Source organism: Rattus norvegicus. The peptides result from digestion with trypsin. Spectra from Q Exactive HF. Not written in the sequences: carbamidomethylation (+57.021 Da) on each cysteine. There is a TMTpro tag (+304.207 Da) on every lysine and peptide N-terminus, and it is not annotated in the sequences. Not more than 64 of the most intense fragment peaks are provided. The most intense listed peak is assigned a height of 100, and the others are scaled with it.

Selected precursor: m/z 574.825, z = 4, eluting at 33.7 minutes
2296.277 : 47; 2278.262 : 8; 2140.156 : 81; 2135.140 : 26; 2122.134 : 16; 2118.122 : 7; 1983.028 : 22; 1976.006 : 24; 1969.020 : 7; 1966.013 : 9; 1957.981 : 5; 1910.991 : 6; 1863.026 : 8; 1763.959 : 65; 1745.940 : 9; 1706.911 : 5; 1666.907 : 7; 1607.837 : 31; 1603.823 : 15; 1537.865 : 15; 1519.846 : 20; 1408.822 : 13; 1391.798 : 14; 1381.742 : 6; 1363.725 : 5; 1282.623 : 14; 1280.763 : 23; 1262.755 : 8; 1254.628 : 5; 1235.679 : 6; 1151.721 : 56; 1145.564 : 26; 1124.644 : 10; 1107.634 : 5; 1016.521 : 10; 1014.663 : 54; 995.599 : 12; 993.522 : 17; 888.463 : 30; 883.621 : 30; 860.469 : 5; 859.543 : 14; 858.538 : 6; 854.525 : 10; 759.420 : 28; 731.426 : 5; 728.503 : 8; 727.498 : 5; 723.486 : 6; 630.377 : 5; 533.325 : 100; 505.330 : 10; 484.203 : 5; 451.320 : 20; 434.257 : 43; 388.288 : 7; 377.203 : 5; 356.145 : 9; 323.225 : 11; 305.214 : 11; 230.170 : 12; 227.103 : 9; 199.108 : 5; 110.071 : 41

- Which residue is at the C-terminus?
  Lysine, K.

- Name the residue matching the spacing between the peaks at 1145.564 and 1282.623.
  With a residue mass of 137.059, histidine (H) matches the gap of 137.059.

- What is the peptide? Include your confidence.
  * EVPEEQEHMKK	almost certain, 99%

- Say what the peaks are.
  110.071 (immonium H), 199.108 (int. PE-CO), 227.103 (int. PE), 305.214 (cleaved tag), 356.145 (int. PEE), 434.257 (b1), 451.320 (y1), 484.203 (int. PEEQ), 505.330 (a2), 533.325 (b2), 630.377 (b3), 731.426 (a4), 759.420 (b4), 860.469 (a5), 883.621 (y2), 888.463 (b5), 1014.663 (y3), 1016.521 (b6), 1145.564 (b7), 1151.721 (y4), 1254.628 (a8), 1262.755 (y5-H2O), 1280.763 (y5), 1282.623 (b8), 1391.798 (y6-NH3), 1408.822 (y6), 1519.846 (y7-H2O), 1537.865 (y7), 1666.907 (y8), 1745.940 (y9-H2O), 1763.959 (y9), 1863.026 (y10), 2296.277 (parent)

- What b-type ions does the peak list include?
  b1, b2, b3, b4, b5, b6, b7 and b8.

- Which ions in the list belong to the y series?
  y1, y2, y3, y4, y5, y6, y7, y8, y9 and y10.

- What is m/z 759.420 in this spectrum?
  What appears at m/z 759.420 is b4, namely the first 4 residues (EVPE), charge 1+.